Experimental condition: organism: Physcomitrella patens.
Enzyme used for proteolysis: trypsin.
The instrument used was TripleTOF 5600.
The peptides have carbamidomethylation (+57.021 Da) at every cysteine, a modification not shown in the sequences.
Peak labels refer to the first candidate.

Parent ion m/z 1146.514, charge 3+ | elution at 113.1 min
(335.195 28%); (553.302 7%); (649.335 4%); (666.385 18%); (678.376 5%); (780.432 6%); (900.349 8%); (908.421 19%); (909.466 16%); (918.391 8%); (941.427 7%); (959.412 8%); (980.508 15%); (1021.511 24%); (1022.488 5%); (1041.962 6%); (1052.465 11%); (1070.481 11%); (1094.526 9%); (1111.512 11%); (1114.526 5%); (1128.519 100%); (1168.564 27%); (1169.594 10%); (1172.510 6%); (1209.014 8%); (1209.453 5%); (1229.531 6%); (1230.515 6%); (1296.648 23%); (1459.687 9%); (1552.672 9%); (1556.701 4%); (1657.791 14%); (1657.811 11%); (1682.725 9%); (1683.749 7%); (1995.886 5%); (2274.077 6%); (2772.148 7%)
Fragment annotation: y3 +STK at 335.20; y6 +TEI at 678.38; y8 +DD at 908.42; y9 +L at 1021.51; y10 +F at 1168.56; y11 +Q at 1296.65; y12 +Y at 1459.69; y14 +PT at 1657.79; y16++ +GS[Phospho] at 941.43; y17 +N at 1995.89; y18++ +S at 1041.96; y20++ +NM[Oxidation] at 1172.51; y21++ +N at 1229.53; y24 +NEA at 2772.15; y28+++ at 1070.48; b5 at 553.30; b6 +L at 666.39; b7 +N at 780.43; b8 +E at 909.47; b9 +A at 980.51; b10 +N at 1094.53; b14 at 1556.70; b16-H3PO4 at 1682.73
Suggested sequence: VEPNLLNEANNM[Oxidation]SNGS[Phospho]PTYQFLDDTEISTK (0.85) or VEPNLLNEANNM[Oxidation]S[Phospho]NGSPTYQFLDDTEISTK (0.05)
Chemical formula: C142H222N37O58PS
Calculated monoisotopic mass: 3436.5018 Da
Explained intensity: 56%
Bond coverage: 18 of 29